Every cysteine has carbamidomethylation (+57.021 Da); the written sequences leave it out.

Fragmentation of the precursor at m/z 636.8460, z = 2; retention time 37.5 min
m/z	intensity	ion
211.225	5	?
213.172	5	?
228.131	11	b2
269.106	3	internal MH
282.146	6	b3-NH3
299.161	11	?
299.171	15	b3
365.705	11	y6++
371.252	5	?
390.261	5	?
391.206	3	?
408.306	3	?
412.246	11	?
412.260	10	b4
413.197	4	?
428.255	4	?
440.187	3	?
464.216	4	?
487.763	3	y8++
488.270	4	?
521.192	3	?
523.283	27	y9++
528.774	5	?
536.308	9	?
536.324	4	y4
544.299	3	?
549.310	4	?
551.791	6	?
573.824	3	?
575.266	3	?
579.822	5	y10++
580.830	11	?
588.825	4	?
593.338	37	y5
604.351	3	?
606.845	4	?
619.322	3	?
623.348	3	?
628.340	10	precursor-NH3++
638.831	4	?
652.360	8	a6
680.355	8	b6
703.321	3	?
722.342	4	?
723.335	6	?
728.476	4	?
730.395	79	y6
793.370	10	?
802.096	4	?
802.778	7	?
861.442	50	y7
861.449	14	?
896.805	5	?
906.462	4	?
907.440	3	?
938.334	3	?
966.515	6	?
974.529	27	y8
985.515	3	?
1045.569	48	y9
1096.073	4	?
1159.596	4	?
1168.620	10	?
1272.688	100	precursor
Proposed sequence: NLALMHGFTIR, secure
PTMs: none | Theoretical neutral mass: 1271.6809 Da | Mass error: -2.7 ppm | Bonds covered: 7 of 10 | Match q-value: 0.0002 | Measured neutral mass: 1271.677 Da

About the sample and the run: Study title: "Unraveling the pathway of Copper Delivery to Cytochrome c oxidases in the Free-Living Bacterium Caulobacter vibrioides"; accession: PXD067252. Origin (species): Caulobacter vibrioides NA1000. Experimental condition: strain: NA1000; material: whole cells. Cleaved with trypsin. Spectrometer: timsTOF Pro.